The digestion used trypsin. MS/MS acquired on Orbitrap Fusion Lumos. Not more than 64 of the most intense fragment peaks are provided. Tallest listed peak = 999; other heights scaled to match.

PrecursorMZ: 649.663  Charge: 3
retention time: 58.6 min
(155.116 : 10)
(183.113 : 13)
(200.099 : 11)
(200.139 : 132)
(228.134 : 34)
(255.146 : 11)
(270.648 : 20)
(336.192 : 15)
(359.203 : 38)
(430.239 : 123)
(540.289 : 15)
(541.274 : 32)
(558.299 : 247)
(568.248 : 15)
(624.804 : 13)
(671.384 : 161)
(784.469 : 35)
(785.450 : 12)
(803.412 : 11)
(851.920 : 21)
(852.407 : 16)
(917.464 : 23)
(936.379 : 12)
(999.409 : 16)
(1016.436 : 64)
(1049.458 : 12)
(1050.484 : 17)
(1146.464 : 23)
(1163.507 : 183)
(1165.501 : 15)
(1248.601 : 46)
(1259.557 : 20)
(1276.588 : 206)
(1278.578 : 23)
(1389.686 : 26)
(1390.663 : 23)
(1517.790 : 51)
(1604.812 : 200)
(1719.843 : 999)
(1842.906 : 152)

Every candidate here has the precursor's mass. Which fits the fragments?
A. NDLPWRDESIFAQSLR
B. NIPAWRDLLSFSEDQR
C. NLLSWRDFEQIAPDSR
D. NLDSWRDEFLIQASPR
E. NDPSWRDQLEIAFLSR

D - NLDSWRDEFLIQASPR. Matched b and y ion counts: 1 for A, 2 for B, 2 for C, 14 for D and 1 for E.

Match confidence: very strong
Ion assignments: 1719.843: y(14), 558.299: y(5), 1276.588: b(10), 1604.812: y(13), 1163.507: b(9), 671.384: y(6), 200.139: a(2), 430.239: y(4), 1016.436: b(8), 1517.790: y(12), 1248.601: a(10), 359.203: y(3), 784.469: y(7), 228.134: b(2), 541.274: y(5)-NH3, 1389.686: b(11), 851.920: y(14)-NH3++, 270.648: y(5)-H2O++, 1259.557: b(10)-NH3, 999.409: b(8)-NH3, 540.289: y(5)-H2O, 336.192: y(6)++, 255.146: y(2)-NH3